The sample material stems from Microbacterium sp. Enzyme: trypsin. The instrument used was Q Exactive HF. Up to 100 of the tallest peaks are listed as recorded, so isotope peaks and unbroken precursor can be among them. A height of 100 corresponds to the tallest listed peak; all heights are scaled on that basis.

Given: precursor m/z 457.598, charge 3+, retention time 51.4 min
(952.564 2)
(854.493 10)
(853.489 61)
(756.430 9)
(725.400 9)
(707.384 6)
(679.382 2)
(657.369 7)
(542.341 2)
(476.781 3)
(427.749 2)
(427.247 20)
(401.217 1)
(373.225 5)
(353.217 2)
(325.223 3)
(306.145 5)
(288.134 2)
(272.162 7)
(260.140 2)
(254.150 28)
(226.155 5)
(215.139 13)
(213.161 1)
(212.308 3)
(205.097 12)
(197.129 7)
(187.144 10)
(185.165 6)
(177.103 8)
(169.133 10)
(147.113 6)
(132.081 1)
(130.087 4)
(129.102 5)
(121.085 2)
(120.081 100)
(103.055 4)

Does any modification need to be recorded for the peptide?
Modifications to report: none.

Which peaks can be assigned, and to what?
147.113 -> y1 +K | 542.341 -> y5 | 657.369 -> y6 +D | 756.430 -> y7 +V | 853.489 -> y8 +P | 427.247 -> y8^2 | 952.564 -> y9 +V | 476.781 -> y9^2 | 205.097 -> b2 +FG | 306.145 -> b3 +T | 129.102 -> y1-18 | 130.087 -> y1-17 | 272.162 -> y3-17 | 288.134 -> b3-18 | 401.217 -> b4-18 | 177.103 -> a2 | 169.133 -> internal VP-28 | 185.165 -> internal LV-28 | 187.144 -> internal TL-28 | 197.129 -> internal VP | 213.161 -> internal LV | 215.139 -> internal TL | 120.081 -> imm. F | 121.085 -> imm. F M+1 | 427.749 -> y8^2 M+1 | 854.493 -> y8 M+1

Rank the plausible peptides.
FGTLVPVDRPAAK (0.99)

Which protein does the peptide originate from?
Trigger factor (tig, A0AAD3X5Z6, Microbacterium maritypicum), residues 154 to 166.

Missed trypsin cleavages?
None present.

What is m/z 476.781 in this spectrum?
m/z 476.781: y9^2, the last 9 residues (VPVDRPAAK), charge 2+.

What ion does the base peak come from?
The identity of the m/z 120.081 peak is imm. F: the immonium ion of phenylalanine.